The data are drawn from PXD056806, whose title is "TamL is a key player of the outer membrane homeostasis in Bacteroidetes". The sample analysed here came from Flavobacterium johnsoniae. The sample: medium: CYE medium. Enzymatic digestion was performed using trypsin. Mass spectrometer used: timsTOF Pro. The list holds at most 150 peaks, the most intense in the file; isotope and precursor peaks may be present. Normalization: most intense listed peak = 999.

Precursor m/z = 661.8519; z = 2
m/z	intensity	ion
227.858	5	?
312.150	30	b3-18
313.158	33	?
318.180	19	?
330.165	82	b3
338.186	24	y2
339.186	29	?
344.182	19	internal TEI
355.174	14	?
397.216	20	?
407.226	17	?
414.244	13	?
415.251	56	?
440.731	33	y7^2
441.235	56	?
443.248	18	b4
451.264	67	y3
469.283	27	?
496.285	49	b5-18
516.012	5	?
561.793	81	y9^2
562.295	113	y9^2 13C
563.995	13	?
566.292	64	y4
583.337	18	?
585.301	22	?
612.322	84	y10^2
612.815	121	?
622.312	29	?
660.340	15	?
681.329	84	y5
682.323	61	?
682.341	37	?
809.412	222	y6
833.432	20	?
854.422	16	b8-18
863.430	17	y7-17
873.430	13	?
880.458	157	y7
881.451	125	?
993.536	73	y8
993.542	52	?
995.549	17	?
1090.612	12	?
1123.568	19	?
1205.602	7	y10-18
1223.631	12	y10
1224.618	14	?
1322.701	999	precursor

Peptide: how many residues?
11 residues long.

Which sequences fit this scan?
VTEIAKDDIYR (0.99)